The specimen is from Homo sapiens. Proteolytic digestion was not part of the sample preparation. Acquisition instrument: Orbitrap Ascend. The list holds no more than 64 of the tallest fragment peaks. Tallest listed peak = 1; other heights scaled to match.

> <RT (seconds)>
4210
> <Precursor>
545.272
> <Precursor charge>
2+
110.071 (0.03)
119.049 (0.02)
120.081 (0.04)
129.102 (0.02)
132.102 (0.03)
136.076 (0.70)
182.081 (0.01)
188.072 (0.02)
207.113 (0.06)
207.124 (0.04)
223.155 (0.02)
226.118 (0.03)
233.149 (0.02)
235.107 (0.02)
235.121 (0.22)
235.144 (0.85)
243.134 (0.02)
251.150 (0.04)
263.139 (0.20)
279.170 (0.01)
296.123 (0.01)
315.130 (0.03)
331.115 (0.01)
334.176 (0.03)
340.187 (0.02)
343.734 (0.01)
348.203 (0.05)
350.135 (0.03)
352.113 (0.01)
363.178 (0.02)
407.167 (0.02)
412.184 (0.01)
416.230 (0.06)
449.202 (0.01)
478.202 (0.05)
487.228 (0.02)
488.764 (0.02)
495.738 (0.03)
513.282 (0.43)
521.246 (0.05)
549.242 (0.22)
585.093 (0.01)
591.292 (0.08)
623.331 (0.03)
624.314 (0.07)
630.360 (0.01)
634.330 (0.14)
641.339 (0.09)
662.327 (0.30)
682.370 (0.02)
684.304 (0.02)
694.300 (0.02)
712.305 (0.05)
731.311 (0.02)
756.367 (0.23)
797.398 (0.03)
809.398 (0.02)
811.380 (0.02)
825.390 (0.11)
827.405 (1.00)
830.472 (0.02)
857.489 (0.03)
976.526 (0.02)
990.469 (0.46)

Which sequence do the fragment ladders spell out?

The precursor ion at m/z 545.272 carries charge 2+, so its neutral mass is 1088.529 Da.

y ladder, starting at 19.018 for water plus a proton, read from the C-terminus:
y2 279.170: +260.152 = a gap that may be F + L/I (this step gives no order)
y3 416.230: +137.060 = H
y4 513.282: +97.052 = P
y5 641.339: +128.057 = Q
y6 756.367: +115.028 = D
y7 827.405: +71.038 = A
y8 990.469: +163.064 = Y
From the final y ion to the whole peptide (MH+): 99.07 = V

From the N-terminus, the b series, with one proton (1.007) as its origin:
b2 263.139: +262.132 = a gap that may be V + Y (this step gives no order)
b3 334.176: +71.037 = A
b4 449.202: +115.026 = D
b ion 811.380: +362.178 = an unassigned stretch
From the last b ion to the whole peptide (MH+, less water): 260.15 = a gap that may be F + L/I (this step gives no order)

Reading, N- to C-terminus: VYADQPH(260.152 Da) (unresolved stretches are given as masses).

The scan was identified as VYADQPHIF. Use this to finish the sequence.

260.152 Da is IF, whose residues add up to 260.152.
The peptide's calculated mass is 1088.529 Da.

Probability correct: 99%
Labelled peaks: y2 (279.170); y3 (416.230); y4 (513.282); y5 (641.339); y6 (756.367); y7 (827.405); y8 (990.469); y8 2+ (495.738); b2 (263.139); b3 (334.176); b4 (449.202); b7 (811.380); y5-NH3 (624.314); y7-H2O (809.398); y8-NH3 2+ (487.228); a2 (235.144); YA-CO internal (207.113); PH-CO internal (207.124); HI-CO internal (223.155); QP internal (226.118); YA internal (235.107); PH internal (235.121); HI internal (251.150); ADQ internal (315.130); PHI internal (348.203); YAD internal (350.135); QPH internal (363.178); ADQP internal (412.184); DQPH internal (478.202); imm H (110.071); imm F (120.081); imm Y (136.076)